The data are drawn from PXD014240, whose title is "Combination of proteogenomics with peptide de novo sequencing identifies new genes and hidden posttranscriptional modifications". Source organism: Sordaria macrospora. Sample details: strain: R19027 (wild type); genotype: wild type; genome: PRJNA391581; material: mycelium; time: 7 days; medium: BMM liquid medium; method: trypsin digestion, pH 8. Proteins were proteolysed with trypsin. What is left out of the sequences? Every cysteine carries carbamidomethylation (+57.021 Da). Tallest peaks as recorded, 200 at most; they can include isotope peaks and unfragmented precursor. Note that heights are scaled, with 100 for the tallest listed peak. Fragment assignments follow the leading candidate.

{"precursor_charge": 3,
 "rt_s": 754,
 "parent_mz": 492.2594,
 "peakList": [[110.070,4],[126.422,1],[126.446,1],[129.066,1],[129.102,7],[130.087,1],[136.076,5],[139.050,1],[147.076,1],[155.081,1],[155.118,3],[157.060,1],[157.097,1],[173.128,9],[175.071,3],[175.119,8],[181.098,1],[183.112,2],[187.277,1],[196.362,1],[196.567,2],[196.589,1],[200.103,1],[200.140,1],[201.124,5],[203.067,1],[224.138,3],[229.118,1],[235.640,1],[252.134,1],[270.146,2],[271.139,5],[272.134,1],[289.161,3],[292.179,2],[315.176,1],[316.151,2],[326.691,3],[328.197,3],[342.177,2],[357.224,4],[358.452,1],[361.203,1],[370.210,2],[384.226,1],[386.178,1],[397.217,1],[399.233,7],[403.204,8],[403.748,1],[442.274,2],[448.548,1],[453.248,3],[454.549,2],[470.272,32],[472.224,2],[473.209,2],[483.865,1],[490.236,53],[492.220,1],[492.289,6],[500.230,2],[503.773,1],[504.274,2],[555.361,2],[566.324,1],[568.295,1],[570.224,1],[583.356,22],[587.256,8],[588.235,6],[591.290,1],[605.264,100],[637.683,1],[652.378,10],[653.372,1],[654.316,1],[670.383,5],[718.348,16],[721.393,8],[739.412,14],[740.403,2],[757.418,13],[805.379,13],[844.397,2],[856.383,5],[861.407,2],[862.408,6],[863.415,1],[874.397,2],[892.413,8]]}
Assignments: 175.119 y1; 289.161 y2; 403.204 y3; 490.236 y4; 605.264 y5; 718.348 y6; 805.379 y7; 892.413 y8; 200.140 b2; 328.197 b3; 399.233 b4; 470.272 b5; 235.640 b5++; 583.356 b6; 292.179 b6++; 670.383 b7; 757.418 b8; 272.134 y2-NH3; 386.178 y3-NH3; 472.224 y4-H2O; 473.209 y4-NH3; 587.256 y5-H2O; 588.235 y5-NH3; 874.397 y8-H2O; 183.112 b2-NH3; 453.248 b5-NH3; 566.324 b6-NH3; 652.378 b7-H2O; 326.691 b7-H2O++; 739.412 b8-H2O; 370.210 b8-H2O++; 442.274 a5; 555.361 a6; 147.076 internal SS-CO; 157.060 internal SS-H2O; 173.128 internal LS-CO; 175.071 internal SS; 200.103 internal AQ; 201.124 internal LS; 203.067 internal DS; 229.118 internal LD; 271.139 internal AQA; 316.151 internal SLD; 342.177 internal AQAA; 384.226 internal QAAL
ID: KAQAALSSLDSNNR [near certain]
Formula: C59H103N21O23; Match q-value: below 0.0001; Protein: Nascent polypeptide-associated complex subunit alpha-like UBA domain-containing protein (SMACR_04835, A0A8S8ZVA1); Location: 34-47; Precursor neutral mass: 1473.756 Da; Order not shown by the fragments: K1-A2